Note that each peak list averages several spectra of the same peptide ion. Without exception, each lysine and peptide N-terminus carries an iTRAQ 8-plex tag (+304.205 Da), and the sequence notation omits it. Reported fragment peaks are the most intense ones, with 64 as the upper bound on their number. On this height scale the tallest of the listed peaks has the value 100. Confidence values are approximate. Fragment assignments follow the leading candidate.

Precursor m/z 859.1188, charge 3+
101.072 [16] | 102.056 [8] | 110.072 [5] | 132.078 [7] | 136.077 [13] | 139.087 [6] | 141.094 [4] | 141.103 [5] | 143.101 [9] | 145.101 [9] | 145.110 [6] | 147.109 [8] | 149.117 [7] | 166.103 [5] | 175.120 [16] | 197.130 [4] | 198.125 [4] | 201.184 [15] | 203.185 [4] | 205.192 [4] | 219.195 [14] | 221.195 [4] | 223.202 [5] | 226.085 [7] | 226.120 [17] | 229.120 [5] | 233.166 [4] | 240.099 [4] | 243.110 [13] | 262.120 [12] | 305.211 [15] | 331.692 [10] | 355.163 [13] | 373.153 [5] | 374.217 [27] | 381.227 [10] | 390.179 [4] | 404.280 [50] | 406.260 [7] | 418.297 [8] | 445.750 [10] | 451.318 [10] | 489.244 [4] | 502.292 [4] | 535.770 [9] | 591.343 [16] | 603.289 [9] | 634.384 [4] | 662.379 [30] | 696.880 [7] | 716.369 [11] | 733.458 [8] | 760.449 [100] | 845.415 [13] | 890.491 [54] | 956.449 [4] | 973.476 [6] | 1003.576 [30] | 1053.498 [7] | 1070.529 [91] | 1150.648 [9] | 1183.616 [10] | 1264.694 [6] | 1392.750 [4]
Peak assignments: 101.072 = imm Q, 102.056 = imm E, 175.120 = y1, 198.125 = int PQ-CO, 226.120 = int PQ, 229.120 = int VE, 243.110 = int NQ, 262.120 = int FN, 305.211 = intact tag, 355.163 = int PQE, 374.217 = y3, 390.179 = int FNQ, 406.260 = b1, 489.244 = y4, 535.770 = y9++, 591.343 = b3, 603.289 = y5, 634.384 = a4, 662.379 = b4, 716.369 = y6, 845.415 = y7, 890.491 = b6, 956.449 = y8-NH3, 973.476 = y8, 1003.576 = b7, 1053.498 = y9-NH3, 1070.529 = y9, 1150.648 = b8, 1183.616 = y10, 1264.694 = b9, 1392.750 = b10
Suggested sequence: TGQAVELFNQLPQELNDAQR
Posterior probability: 0.99
PTMs: only the fixed ones; Formula: C104[13C]7H179N32[15N]O37; Calculated mass: 2574.3345 Da; Bonds covered: 16 of 19; Order taken from the database: G2-Q3, V5-E6, A18-Q19

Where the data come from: Sampled organism(s): Escherichia coli. Fragmented by HCD.